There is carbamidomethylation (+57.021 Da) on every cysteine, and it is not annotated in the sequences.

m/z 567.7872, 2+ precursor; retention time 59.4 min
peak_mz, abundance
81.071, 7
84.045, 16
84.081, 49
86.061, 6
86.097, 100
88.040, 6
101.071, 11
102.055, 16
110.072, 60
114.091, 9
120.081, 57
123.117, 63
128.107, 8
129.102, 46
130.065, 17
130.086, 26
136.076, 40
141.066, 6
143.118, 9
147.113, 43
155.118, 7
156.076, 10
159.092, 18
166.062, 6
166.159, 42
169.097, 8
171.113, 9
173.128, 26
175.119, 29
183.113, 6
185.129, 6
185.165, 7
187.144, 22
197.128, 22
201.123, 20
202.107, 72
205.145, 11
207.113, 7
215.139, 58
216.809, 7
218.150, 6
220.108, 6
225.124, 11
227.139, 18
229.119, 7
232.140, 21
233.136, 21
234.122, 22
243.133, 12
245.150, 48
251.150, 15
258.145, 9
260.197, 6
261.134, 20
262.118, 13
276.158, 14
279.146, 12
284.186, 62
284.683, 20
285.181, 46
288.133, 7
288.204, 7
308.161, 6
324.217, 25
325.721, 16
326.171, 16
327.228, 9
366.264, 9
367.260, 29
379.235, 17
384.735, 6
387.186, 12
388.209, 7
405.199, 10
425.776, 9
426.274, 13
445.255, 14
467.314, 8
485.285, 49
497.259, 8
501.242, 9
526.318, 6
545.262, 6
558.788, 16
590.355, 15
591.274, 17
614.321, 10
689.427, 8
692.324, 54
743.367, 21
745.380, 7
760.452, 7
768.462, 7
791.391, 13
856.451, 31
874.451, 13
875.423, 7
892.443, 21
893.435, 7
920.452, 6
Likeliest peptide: ELTVTWEEK
Assignment confidence: 0.99
Competing matches: none
Modifications: none
Formula: C51H79N11O18
Intensity explained: 30%
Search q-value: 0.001
Protein: Kinesin-like protein KIF13A (Kif13a, Q9EQW7)
Protein positions: 405-413
Protein's organism: Mus musculus
Measured neutral mass: 1133.560 Da
Order not shown by the fragments: E1-L2
Matched peaks: 147.113 is y1 | 276.158 is y2 | 405.199 is y3 | 591.274 is y4 | 692.324 is y5 | 791.391 is y6 | 892.443 is y7 | 243.133 is b2 | 129.102 is y1-18 | 130.086 is y1-17 | 258.145 is y2-18 | 387.186 is y3-18 | 875.423 is y7-17 | 225.124 is b2-18 | 326.171 is b3-18 | 102.055 is a1 | 215.139 is a2 | 558.788 is p-18^2 | 84.045 is immonium E-18 | 84.081 is immonium K-17 | 86.097 is immonium L/I | 159.092 is immonium W

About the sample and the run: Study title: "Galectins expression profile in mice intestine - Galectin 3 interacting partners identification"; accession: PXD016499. organism=Mus musculus. The enzyme used for digestion was trypsin. How were the ions fragmented? By HCD.